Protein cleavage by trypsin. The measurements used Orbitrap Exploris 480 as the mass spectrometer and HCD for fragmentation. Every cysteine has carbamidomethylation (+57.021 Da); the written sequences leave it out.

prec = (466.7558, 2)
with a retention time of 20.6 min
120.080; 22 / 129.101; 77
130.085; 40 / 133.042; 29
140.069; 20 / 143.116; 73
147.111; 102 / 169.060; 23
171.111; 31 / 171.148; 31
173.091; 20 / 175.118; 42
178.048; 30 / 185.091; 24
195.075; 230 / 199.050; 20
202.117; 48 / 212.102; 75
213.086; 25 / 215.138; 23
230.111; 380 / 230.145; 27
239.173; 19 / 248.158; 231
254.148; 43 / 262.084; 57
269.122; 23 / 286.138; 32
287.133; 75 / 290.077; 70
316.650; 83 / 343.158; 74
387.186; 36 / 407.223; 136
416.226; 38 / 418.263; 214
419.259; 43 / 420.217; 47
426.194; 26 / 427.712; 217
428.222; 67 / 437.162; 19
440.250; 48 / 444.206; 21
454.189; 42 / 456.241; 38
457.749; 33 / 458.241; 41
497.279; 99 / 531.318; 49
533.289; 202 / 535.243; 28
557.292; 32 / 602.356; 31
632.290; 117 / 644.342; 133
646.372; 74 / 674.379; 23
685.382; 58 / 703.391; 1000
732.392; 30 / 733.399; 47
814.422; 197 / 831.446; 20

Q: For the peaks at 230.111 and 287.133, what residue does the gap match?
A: A residue mass of 57.021, that of glycine (G), matches the observed gap of 57.022.

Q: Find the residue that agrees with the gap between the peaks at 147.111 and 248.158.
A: A gap of 101.047 fits threonine (T), residue mass 101.048.

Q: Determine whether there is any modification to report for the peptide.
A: No, there is none to report.

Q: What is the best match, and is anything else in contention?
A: TQGIDGLTK (99%)

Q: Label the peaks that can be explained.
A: y1-18 at 129.101, y1-17 at 130.085, GI-28 internal at 143.116, y1 at 147.111, GI internal at 171.111, a2 at 202.117, b2-18 at 212.102, b2-17 at 213.086, LT internal at 215.138, b2 at 230.111, y2-18 at 230.145, y2 at 248.158, b3-18 at 269.122, GID internal at 286.138, b3 at 287.133, GIDG internal at 343.158, DGLT internal at 387.186, y8-18(2+) at 407.223, y8(2+) at 416.226, y4 at 418.263, precursor-18(2+) at 457.749, precursor-17(2+) at 458.241, y5 at 533.289, y6 at 646.372, y7-18 at 685.382, y7 at 703.391, y8-17 at 814.422, y8 at 831.446

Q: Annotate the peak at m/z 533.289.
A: At m/z 533.289: y5, corresponding to the last 5 residues (DGLTK), charge 1+.

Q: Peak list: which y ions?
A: y1, y2, y4, y5, y6, y7 and y8.

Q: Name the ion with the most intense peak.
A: The peak at m/z 703.391 is y7: the last 7 residues (GIDGLTK), charge 1+.

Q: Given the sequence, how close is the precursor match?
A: Error -0.4 ppm vs. calculated m/z 466.7560.